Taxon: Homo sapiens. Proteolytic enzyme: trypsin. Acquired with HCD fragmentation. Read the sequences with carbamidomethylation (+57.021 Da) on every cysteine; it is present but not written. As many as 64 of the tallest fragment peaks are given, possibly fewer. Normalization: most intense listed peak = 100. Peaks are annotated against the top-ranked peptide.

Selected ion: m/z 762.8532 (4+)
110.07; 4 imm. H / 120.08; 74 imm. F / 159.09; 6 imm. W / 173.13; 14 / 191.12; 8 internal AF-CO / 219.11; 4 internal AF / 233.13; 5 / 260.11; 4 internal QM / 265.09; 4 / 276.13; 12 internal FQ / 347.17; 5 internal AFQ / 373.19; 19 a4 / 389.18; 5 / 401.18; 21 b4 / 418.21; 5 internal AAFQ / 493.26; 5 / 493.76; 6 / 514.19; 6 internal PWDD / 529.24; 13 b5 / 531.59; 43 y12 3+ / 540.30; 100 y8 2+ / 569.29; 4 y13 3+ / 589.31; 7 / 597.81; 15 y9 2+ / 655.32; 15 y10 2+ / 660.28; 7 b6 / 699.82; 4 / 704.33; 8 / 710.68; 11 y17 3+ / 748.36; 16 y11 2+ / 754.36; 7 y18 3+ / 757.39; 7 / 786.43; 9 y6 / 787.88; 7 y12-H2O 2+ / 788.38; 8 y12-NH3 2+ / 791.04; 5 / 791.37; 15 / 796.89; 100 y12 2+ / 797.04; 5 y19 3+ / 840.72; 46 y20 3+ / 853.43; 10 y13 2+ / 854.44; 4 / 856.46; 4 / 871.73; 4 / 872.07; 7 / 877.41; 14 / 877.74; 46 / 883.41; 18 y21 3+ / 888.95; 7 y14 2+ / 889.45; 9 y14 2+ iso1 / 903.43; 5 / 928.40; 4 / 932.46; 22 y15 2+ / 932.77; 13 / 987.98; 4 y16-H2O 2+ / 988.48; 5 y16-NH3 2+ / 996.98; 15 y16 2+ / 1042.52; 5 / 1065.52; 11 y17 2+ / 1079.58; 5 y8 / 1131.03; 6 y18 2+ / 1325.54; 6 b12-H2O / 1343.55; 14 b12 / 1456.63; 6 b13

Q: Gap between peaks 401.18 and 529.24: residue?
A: The gap is 128.06, which matches glutamine (Q), residue mass 128.06.

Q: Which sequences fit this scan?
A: [Gln->pyro-Glu]-QAAFQMQMHESALPWDDHRPQVTWR (99%)

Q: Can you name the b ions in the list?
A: b4, b5, b6, b12 and b13.

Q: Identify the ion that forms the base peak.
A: m/z 796.89 is y12 2+: the last 12 residues (PWDDHRPQVTWR), charge 2+.